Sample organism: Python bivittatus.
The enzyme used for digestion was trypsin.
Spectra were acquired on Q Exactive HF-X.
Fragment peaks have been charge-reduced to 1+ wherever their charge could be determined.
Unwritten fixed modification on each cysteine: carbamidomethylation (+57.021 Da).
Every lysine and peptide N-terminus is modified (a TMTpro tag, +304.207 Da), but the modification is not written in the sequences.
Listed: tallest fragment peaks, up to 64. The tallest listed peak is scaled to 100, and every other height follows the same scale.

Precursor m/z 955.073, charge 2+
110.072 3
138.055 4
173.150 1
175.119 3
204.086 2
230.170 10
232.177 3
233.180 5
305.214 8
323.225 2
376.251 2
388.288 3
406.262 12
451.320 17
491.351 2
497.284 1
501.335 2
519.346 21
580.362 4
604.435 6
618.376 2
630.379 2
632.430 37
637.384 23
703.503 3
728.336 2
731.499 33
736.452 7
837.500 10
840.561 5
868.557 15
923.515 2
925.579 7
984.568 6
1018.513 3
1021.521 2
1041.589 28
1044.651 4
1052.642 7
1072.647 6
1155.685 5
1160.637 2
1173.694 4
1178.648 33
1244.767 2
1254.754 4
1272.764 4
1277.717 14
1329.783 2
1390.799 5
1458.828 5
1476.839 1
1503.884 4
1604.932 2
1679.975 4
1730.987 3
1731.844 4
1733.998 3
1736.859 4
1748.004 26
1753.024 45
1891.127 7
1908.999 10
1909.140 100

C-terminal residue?
Lysine, K.

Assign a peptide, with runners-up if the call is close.
TLIVHGFTVGEK (firm)

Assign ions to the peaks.
- 1909.14: precursor
- 632.43: b(3)
- 731.50: b(4)
- 1178.65: y(8)
- 1041.59: y(7)
- 637.38: y(3)
- 519.35: b(2)
- 451.32: y(1)
- 868.56: b(5)
- 1277.72: y(9)
- 406.26: b(1)
- 837.50: y(5)
- 305.21: cleaved tag
- 925.58: b(6)
- 736.45: y(4)
- 1072.65: b(7)
- 604.44: a(3)
- 984.57: y(6)
- 1458.83: b(11)
- 1155.69: b(8)-H2O
- 840.56: a(5)
- 1390.80: y(10)
- 1254.75: b(9)-H2O
- 1173.69: b(8)
- 1503.88: y(11)
- 1272.76: b(9)
- 580.36: y(2)
- 1044.65: a(7)
- 703.50: a(4)
- 110.07: imm H
- 1160.64: y(8)-H2O
- 501.34: b(2)-H2O
- 1329.78: b(10)
- 491.35: a(2)
- 1244.77: a(9)

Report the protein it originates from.
Isoleucine--tRNA ligase, mitochondrial (IARS2, A0A9F2WAB4), residues 726 to 737.

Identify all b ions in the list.
b1, b2, b3, b4, b5, b6, b7, b8, b9, b10 and b11.

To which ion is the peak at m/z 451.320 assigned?
That peak, m/z 451.320, is y(1): the last residue (K), charge 1+.

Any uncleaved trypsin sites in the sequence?
Count: 0.